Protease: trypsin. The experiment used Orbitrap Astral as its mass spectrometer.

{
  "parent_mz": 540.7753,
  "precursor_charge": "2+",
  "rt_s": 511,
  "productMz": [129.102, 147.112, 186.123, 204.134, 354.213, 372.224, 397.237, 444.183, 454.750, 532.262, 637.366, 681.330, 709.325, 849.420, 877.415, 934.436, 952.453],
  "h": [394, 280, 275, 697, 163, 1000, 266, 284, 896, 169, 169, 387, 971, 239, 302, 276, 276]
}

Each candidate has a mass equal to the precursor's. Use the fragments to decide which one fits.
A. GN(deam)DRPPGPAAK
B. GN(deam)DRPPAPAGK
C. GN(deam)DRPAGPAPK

Answer: B (GN(deam)DRPPAPAGK).

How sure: 98%
Ion assignments: 372.224 (y4) | 709.325 (b7) | 454.750 (y9^2) | 204.134 (y2) | 129.102 (y1-H2O) | 681.330 (a7) | 877.415 (b9) | 444.183 (b4) | 147.112 (y1) | 934.436 (b10) | 186.123 (y2-H2O) | 397.237 (y8^2) | 849.420 (a9) | 532.262 (p-NH3^2) | 637.366 (y7) | 354.213 (y4-H2O)